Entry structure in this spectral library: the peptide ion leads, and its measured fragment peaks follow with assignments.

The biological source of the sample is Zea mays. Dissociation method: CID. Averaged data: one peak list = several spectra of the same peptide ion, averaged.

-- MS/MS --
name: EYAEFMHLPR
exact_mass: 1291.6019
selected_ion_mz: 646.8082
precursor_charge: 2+
215.134   24%, 243.128   11%, 265.112   40% a2, 272.167   27% y2,
293.107   19% b2, 296.155   15%, 346.134   16% b3-H2O, 364.142   21% b3,
385.249   34% y3, 425.197   20%, 475.175   19% b4-H2O, 493.184   15% b4,
496.234   18%, 500.749   28% y8++, 505.288   48%, 522.305   76% y4,
582.279   25% y9++, 618.373   56%, 622.242   16% b5-H2O, 637.793   72% precursor-H2O++,
640.252   13% b5, 653.345   82% y5, 677.302   9%, 729.327   12%,
781.432   88%, 800.412   97% y6, 852.469   100%, 880.354   12% a7,
890.339   13% b7-H2O, 908.348   15% b7, 911.442   9% y7-H2O, 929.453   75% y7,
981.510   54%, 1000.488   93% y8, 1021.433   13% b8, 1052.547   93%
Confidence: almost certain, 99%

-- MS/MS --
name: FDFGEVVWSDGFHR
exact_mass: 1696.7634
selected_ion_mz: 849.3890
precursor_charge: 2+
263.099   6% b2, 312.172   4% y2, 334.135   12% internal-FGE, 347.117   4%,
433.203   7% internal-FGEV, 449.158   9% internal-DFGE, 467.183   9% b4, 516.260   20% y4,
517.256   10% y4 isotope, 530.216   7%, 532.266   7%, 548.225   10%,
568.231   9% a5, 575.266   5%, 578.214   6% b5-H2O, 596.225   40% b5,
631.285   15% y5, 645.300   8%, 647.291   8%, 650.277   6%,
667.300   15% a6, 677.284   8% b6-H2O, 695.293   45% b6, 718.321   77% y6,
718.833   23%, 766.364   8% a7, 776.345   11% b7-H2O, 783.436   11%,
794.361   20% b7, 840.370   8% precursor-H2O++, 840.875   11% precursor-NH3++, 851.402   13%,
888.370   4%, 904.394   100% y7, 936.428   10%, 980.442   5% b8,
986.441   5% y8-NH3, 1003.463   61% y8, 1084.506   8% y9-H2O, 1102.531   25% y9,
1231.570   6% y10, 1288.593   6% y11, 1289.603   7% y11 isotope
Confidence: almost certain, 99%

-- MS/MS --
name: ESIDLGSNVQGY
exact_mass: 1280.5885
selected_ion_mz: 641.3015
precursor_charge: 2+
239.099   28% y2, 294.142   10%, 300.149   22%, 312.151   24% b3-H2O,
330.164   22% b3, 349.145   42% y3-H2O, 350.129   29% y3-NH3, 358.164   34% internal-GSNV,
367.155   43% y3, 381.168   15%, 427.175   63% b4-H2O, 429.195   16%,
445.185   49% b4, 466.222   12% y4, 469.196   21%, 471.246   12%,
487.211   13%, 500.227   14%, 512.263   14%, 513.247   12%,
530.273   24% a5, 540.257   42% b5-H2O, 542.271   16%, 543.248   13%,
558.269   35% b5, 580.263   10% y5, 586.273   28%, 597.276   29% b6-H2O,
598.359   90%, 599.305   11%, 600.288   11%, 613.305   16%,
615.288   22% b6, 666.302   12%, 669.394   56%, 684.310   28% b7-H2O,
688.305   15%, 699.363   11%, 702.319   18% b7, 707.293   15% y7-NH3,
714.331   14%, 724.313   23% y7, 740.430   100%, 754.321   11%,
771.349   21%, 780.339   19%, 781.331   18%, 788.368   13% a8,
798.352   54% b8-H2O, 799.343   26% b8-H2O isotope, 816.361   63% b8, 837.397   20% y8,
851.366   15%, 869.472   77%, 879.407   10%, 887.434   11% a9,
897.416   42% b9-H2O, 915.428   76% b9, 921.395   11%, 922.398   20%,
982.556   16%, 1026.466   14% b10-NH3, 1043.491   17% b10, 1097.577   24%
Confidence: almost certain, 99%